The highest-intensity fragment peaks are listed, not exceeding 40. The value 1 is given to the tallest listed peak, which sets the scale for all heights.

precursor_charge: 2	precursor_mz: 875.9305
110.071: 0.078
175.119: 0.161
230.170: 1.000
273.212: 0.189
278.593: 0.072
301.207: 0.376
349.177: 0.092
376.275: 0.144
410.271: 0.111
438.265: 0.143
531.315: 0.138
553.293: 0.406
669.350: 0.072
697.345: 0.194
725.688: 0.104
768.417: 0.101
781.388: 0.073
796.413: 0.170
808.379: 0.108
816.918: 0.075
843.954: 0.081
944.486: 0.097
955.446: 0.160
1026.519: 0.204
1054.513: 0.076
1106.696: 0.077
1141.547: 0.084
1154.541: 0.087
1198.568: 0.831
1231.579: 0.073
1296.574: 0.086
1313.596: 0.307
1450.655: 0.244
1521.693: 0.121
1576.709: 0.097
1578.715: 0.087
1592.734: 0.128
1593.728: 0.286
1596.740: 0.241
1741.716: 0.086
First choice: (tmt)-AHDGSVFTLC(cam)QMR
Assignment confidence: 0.99
Mods: a TMT 6/10/11-plex tag on the N-terminus and carbamidomethylation on C10; Formula: C71[13C]4H120N21[15N]O22S2; Calculated monoisotopic mass: 1749.8493 Da; Matched intensity: 70%; Bond coverage: 8 of 12; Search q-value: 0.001; Neutral mass: 1749.846 Da; Stretches of unproven order: T8-M12
Peak labels:
110.071: 0.078 = H immonium
175.119: 0.161 = y1
230.170: 1.000 = whole tag
273.212: 0.189 = a1
278.593: 0.072 = unassigned
301.207: 0.376 = b1
349.177: 0.092 = unassigned
376.275: 0.144 = unassigned
410.271: 0.111 = a2
438.265: 0.143 = b2
531.315: 0.138 = unassigned
553.293: 0.406 = b3
669.350: 0.072 = a5
697.345: 0.194 = b5
725.688: 0.104 = unassigned
768.417: 0.101 = a6
781.388: 0.073 = unassigned
796.413: 0.170 = b6
808.379: 0.108 = y6
816.918: 0.075 = unassigned
843.954: 0.081 = unassigned
944.486: 0.097 = unassigned
955.446: 0.160 = y7
1026.519: 0.204 = b8-H2O
1054.513: 0.076 = y8
1106.696: 0.077 = unassigned
1141.547: 0.084 = y9
1154.541: 0.087 = unassigned
1198.568: 0.831 = y10
1231.579: 0.073 = unassigned
1296.574: 0.086 = y11-NH3
1313.596: 0.307 = y11
1450.655: 0.244 = y12
1521.693: 0.121 = unassigned
1576.709: 0.097 = unassigned
1578.715: 0.087 = unassigned
1592.734: 0.128 = unassigned
1593.728: 0.286 = unassigned
1596.740: 0.241 = unassigned
1741.716: 0.086 = unassigned

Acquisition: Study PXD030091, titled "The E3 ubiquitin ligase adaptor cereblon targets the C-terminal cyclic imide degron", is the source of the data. Organisms in this study: Homo sapiens and Bos taurus. Conditions of this sample: strain: MM.1S; material: cells. Protein digestion was performed with trypsin. Spectra from Orbitrap Fusion Lumos, fragmentation method HCD.